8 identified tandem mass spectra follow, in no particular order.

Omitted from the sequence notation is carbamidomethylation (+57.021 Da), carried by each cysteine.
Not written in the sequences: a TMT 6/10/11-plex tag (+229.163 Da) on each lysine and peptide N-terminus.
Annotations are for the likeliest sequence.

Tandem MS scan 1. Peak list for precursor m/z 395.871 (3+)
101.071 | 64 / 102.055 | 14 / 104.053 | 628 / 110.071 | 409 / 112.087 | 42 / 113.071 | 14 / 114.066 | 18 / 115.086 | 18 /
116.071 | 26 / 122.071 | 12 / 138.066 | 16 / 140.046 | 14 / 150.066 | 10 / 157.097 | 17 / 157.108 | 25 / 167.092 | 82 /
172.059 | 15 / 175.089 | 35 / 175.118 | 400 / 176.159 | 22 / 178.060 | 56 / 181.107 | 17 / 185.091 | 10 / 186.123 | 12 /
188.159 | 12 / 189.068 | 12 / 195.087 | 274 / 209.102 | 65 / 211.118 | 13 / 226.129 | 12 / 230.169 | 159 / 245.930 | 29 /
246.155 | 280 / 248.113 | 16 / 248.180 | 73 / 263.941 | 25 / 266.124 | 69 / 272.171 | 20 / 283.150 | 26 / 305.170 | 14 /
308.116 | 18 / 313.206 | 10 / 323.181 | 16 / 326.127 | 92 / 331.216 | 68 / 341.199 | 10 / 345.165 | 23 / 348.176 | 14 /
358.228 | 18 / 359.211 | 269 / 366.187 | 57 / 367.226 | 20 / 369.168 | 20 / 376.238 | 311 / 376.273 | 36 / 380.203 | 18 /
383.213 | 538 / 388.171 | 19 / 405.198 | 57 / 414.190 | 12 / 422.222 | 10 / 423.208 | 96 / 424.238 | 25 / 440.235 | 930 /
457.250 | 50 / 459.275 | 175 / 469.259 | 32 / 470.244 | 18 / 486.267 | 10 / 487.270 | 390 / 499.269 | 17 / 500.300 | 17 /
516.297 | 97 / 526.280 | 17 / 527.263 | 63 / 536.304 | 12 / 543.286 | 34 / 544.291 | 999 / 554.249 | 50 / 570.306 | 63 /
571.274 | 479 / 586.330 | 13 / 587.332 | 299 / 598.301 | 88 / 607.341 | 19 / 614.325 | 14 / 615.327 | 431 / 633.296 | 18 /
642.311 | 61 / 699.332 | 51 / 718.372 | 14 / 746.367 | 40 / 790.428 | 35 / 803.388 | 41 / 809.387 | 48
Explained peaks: 175.12 (y1) | 246.16 (y2) | 383.21 (y3) | 440.24 (y4) | 571.27 (y5) | 642.31 (y6) | 699.33 (y7) | 359.21 (b1) | 487.27 (b2) | 544.29 (b3) | 615.33 (b4) | 746.37 (b5) | 803.39 (b6) | 157.11 (y1-H2O) | 366.19 (y3-NH3) | 422.22 (y4-H2O) | 423.21 (y4-NH3) | 554.25 (y5-NH3) | 469.26 (b2-H2O) | 470.24 (b2-NH3) | 526.28 (b3-H2O) | 527.26 (b3-NH3) | 598.30 (b4-NH3) | 331.22 (a1) | 459.28 (a2) | 516.30 (a3) | 587.33 (a4) | 718.37 (a5) | 167.09 (int. GH-CO) | 181.11 (int. HA-CO) | 189.07 (int. MG) | 195.09 (int. GH) | 209.10 (int. HA) | 266.12 (int. GHA) | 326.13 (int. MGH) | 101.07 (Q immonium) | 102.06 (E immonium) | 104.05 (M immonium) | 110.07 (H immonium) | 112.09 (R-NH3 immonium) | 230.17 (intact tag)
ID: EQGAMGHAR
Confidence: 0.99

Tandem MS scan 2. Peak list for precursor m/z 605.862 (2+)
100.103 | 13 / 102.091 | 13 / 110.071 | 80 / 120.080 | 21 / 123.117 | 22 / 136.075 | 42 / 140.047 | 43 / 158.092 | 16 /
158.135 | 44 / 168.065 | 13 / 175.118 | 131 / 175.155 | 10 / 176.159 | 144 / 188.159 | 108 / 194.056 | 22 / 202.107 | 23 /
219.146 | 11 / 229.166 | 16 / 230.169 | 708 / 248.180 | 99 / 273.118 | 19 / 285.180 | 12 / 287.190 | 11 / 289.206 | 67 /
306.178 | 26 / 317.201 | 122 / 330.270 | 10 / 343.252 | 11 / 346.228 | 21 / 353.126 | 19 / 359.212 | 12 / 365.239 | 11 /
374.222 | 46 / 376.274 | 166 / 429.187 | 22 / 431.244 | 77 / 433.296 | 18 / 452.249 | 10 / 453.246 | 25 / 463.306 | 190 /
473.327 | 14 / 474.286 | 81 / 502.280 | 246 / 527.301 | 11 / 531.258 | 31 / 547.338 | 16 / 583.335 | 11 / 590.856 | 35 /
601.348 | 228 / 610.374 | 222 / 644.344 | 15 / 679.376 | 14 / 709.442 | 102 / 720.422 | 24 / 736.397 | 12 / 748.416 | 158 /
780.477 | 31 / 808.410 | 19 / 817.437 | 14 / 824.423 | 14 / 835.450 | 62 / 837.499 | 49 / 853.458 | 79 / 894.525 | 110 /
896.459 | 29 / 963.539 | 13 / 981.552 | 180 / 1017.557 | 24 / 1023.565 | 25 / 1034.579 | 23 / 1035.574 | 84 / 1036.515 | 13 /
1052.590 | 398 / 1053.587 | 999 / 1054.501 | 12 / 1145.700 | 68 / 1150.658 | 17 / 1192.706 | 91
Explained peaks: 376.27 (y1) | 463.31 (y2) | 610.37 (y3) | 709.44 (y4) | 780.48 (y5) | 837.50 (y6) | 894.53 (y7) | 317.20 (b1) | 374.22 (b2) | 431.24 (b3) | 502.28 (b4) | 601.35 (b5) | 748.42 (b6) | 835.45 (b7) | 583.34 (b5-H2O) | 817.44 (b7-H2O) | 289.21 (a1) | 346.23 (a2) | 474.29 (a4) | 720.42 (a6) | 120.08 (F immonium) | 230.17 (intact tag)
ID: SGGAVFSK
Confidence: 0.99

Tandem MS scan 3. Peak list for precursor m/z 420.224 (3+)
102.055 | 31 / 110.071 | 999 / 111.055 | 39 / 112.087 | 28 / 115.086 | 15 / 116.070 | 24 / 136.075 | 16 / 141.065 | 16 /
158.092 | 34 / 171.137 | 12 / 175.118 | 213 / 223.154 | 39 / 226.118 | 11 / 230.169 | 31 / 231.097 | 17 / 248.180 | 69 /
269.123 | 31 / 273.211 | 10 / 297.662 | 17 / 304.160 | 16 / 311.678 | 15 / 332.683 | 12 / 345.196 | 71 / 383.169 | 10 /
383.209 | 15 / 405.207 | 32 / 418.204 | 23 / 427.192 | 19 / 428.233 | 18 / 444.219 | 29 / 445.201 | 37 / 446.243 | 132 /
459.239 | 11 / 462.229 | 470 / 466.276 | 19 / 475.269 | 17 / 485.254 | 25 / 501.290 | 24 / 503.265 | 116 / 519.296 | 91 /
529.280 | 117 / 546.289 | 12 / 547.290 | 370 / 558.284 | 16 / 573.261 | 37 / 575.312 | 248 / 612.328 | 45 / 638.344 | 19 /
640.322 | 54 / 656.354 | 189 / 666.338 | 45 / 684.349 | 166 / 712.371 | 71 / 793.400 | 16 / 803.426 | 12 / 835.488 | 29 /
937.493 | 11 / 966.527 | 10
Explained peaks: 175.12 (y1) | 304.16 (y2) | 405.21 (y3) | 462.23 (y4) | 575.31 (y5) | 712.37 (y6) | 345.20 (b1) | 446.24 (b2) | 547.29 (b3) | 684.35 (b4) | 158.09 (y1-NH3) | 444.22 (y4-H2O) | 445.20 (y4-NH3) | 558.28 (y5-NH3) | 428.23 (b2-H2O) | 529.28 (b3-H2O) | 666.34 (b4-H2O) | 937.49 (b7-H2O) | 519.30 (a3) | 656.35 (a4) | 231.10 (int. TE) | 102.06 (E immonium) | 110.07 (H immonium) | 112.09 (R-NH3 immonium) | 230.17 (intact tag)
ID: DTTHIGTER
Confidence: 0.99

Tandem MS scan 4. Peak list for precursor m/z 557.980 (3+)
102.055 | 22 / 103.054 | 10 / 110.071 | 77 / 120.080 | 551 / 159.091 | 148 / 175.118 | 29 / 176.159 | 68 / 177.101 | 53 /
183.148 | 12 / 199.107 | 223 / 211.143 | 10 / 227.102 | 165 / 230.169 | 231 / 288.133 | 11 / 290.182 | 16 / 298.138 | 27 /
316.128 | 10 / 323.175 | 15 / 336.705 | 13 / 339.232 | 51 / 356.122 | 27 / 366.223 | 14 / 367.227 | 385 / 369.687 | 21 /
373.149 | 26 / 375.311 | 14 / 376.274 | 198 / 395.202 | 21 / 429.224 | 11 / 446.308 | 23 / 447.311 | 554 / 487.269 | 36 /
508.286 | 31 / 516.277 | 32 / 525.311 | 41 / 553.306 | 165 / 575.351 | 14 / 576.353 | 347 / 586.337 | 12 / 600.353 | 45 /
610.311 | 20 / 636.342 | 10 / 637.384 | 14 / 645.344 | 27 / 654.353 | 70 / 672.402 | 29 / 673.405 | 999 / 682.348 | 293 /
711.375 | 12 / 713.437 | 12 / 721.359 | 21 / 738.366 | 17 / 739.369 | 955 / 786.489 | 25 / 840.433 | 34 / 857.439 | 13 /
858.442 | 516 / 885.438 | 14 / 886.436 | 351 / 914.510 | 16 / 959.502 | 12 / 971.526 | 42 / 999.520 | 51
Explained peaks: 175.12 (y1) | 395.20 (y3) | 508.29 (y4) | 645.34 (y5) | 323.18 (y5++) | 959.50 (y8) | 487.27 (b2) | 600.35 (b3) | 713.44 (b4) | 914.51 (b6) | 102.06 (E immonium) | 110.07 (H immonium) | 230.17 (intact tag)
ID: EQLISNLHLGYR
Confidence: 0.90

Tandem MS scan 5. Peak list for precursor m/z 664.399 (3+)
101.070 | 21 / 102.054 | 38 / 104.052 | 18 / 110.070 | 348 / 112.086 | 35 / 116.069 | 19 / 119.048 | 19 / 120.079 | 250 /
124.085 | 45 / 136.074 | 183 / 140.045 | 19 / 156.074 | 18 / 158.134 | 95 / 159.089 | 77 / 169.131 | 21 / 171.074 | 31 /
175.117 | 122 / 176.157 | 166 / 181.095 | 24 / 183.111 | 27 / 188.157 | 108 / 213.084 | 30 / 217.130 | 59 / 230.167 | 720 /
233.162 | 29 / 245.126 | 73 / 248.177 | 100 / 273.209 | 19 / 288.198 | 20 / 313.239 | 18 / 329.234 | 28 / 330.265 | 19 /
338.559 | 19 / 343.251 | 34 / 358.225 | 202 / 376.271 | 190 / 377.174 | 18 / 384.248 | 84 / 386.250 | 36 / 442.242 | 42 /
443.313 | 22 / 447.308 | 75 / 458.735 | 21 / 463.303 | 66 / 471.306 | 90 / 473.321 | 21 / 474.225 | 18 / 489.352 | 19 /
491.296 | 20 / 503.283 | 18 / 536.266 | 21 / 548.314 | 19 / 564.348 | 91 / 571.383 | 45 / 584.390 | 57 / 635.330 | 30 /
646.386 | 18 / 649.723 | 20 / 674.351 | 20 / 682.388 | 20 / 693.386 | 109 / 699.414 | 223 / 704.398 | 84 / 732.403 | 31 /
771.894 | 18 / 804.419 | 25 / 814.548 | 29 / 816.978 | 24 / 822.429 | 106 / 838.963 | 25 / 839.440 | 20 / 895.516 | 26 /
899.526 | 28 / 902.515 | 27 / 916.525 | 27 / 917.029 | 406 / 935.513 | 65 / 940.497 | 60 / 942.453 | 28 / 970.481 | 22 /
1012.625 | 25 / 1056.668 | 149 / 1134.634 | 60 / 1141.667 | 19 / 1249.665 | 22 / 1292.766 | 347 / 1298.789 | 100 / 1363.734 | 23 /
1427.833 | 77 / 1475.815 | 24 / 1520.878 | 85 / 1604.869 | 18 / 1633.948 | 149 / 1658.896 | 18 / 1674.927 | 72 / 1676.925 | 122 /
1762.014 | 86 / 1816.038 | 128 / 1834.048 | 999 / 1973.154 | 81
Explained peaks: 376.27 (y1) | 463.30 (y2) | 564.35 (y3) | 693.39 (y4) | 822.43 (y5) | 935.51 (y6) | 1292.77 (y7) | 704.40 (y8++) | 1520.88 (y9) | 1633.95 (y10) | 358.23 (b1) | 471.31 (b2) | 584.39 (b3) | 699.41 (b4) | 1056.67 (b5) | 1298.79 (b7) | 1427.83 (b8) | 804.42 (y5-H2O) | 682.39 (b4-NH3) | 443.31 (a2) | 101.07 (Q immonium) | 102.05 (E immonium) | 230.17 (intact tag)
ID: QLLDKIEETSK
Confidence: 0.99

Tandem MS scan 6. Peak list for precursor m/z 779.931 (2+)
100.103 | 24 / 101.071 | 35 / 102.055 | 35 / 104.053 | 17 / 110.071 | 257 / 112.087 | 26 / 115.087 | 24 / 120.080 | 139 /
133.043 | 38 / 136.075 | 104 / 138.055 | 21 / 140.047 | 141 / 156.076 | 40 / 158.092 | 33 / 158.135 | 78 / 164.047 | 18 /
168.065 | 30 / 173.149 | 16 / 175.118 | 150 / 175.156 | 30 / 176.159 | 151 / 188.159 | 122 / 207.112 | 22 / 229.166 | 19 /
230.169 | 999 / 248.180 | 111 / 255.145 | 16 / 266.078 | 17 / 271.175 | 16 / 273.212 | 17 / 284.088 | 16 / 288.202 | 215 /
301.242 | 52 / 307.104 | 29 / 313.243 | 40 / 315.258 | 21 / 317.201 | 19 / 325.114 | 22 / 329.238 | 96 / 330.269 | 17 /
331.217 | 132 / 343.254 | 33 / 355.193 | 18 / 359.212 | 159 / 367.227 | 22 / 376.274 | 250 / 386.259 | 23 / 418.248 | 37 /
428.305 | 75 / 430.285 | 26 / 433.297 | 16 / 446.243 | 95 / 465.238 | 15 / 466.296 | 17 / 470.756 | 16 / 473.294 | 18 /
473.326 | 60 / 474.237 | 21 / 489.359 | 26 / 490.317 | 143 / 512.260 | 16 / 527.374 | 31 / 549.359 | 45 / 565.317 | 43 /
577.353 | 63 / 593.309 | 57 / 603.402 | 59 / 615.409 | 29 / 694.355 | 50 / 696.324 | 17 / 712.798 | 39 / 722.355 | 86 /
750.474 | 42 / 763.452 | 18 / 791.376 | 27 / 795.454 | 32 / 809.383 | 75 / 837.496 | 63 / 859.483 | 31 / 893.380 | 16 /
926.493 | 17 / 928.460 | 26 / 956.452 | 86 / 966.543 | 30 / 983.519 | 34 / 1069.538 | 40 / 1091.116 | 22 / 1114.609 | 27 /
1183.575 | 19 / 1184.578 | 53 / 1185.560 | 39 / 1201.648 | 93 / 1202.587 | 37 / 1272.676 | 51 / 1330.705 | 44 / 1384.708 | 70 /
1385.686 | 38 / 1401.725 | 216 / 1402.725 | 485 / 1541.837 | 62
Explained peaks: 376.27 (y1) | 490.32 (y2) | 603.40 (y3) | 750.47 (y4) | 837.50 (y5) | 966.54 (y6) | 359.21 (b1) | 446.24 (b2) | 593.31 (b3) | 722.36 (b4) | 809.38 (b5) | 956.45 (b6) | 1069.54 (b7) | 1183.58 (b8) | 473.29 (y2-NH3) | 367.23 (y4-NH3++) | 791.38 (b5-H2O) | 331.22 (a1) | 418.25 (a2) | 565.32 (a3) | 694.36 (a4) | 928.46 (a6) | 102.06 (E immonium) | 120.08 (F immonium) | 230.17 (intact tag)
ID: ESFESFINK
Confidence: 0.99

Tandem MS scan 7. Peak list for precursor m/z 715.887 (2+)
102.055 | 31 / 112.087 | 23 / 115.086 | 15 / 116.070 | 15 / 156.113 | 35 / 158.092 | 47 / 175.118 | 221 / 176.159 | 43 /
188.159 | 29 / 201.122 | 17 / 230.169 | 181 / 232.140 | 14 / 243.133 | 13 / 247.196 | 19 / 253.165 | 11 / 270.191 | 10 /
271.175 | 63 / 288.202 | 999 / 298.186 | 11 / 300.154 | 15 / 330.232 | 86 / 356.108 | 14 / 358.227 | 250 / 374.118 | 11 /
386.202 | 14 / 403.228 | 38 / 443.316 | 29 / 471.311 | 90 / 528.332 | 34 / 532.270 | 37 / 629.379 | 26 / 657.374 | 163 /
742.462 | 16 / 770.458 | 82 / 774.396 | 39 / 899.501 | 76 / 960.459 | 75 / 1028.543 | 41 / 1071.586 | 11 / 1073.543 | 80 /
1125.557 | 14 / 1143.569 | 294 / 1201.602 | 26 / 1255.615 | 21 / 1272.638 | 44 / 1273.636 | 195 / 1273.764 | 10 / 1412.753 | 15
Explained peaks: 175.12 (y1) | 288.20 (y2) | 403.23 (y3) | 532.27 (y4) | 774.40 (y6) | 960.46 (y8) | 1073.54 (y9) | 358.23 (b1) | 471.31 (b2) | 528.33 (b3) | 657.37 (b4) | 770.46 (b5) | 899.50 (b6) | 1028.54 (b7) | 1143.57 (b8) | 158.09 (y1-NH3) | 270.19 (y2-H2O) | 271.18 (y2-NH3) | 386.20 (y3-NH3) | 1125.56 (b8-H2O) | 330.23 (a1) | 443.32 (a2) | 629.38 (a4) | 742.46 (a5) | 243.13 (int. EI) | 300.15 (int. IGE) | 356.11 (int. EED-H2O) | 374.12 (int. EED) | 102.06 (E immonium) | 112.09 (R-NH3 immonium) | 230.17 (intact tag)
ID: QIGEIEEDLR
Confidence: 0.99

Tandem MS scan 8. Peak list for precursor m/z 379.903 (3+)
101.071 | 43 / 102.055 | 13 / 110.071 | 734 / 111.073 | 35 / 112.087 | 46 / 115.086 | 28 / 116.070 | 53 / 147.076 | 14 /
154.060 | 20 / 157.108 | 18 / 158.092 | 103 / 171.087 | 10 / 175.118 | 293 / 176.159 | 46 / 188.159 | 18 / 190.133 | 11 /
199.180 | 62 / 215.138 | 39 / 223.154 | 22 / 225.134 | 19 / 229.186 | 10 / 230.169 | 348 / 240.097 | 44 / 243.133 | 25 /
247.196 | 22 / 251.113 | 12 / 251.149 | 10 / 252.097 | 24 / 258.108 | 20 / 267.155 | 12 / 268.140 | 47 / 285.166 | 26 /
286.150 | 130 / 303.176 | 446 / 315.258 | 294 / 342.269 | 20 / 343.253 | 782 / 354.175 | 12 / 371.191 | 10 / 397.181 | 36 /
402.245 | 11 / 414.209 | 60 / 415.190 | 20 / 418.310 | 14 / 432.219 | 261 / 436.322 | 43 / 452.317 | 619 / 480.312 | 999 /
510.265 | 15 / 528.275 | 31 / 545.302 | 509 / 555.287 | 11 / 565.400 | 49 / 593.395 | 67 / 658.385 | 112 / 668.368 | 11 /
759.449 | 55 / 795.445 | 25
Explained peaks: 175.12 (y1) | 303.18 (y2) | 432.22 (y3) | 545.30 (y4) | 658.39 (y5) | 795.45 (y6) | 343.25 (b1) | 480.31 (b2) | 593.40 (b3) | 157.11 (y1-H2O) | 158.09 (y1-NH3) | 285.17 (y2-H2O) | 286.15 (y2-NH3) | 414.21 (y3-H2O) | 415.19 (y3-NH3) | 528.28 (y4-NH3) | 315.26 (a1) | 452.32 (a2) | 565.40 (a3) | 215.14 (int. LE-CO) | 223.15 (int. HI-CO) | 240.10 (int. EQ-H2O) | 243.13 (int. LE) | 251.15 (int. HI) | 258.11 (int. EQ) | 371.19 (int. LEQ) | 101.07 (Q immonium) | 102.06 (E immonium) | 110.07 (H immonium) | 112.09 (R-NH3 immonium) | 230.17 (intact tag) | 111.07 (H immonium iso1)
ID: IHILEQR
Confidence: 0.99

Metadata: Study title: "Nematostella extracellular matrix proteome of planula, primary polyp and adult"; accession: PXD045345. Sample organism: Nematostella vectensis. Proteins were proteolysed with trypsin. Measurements were performed with Q Exactive as the instrument.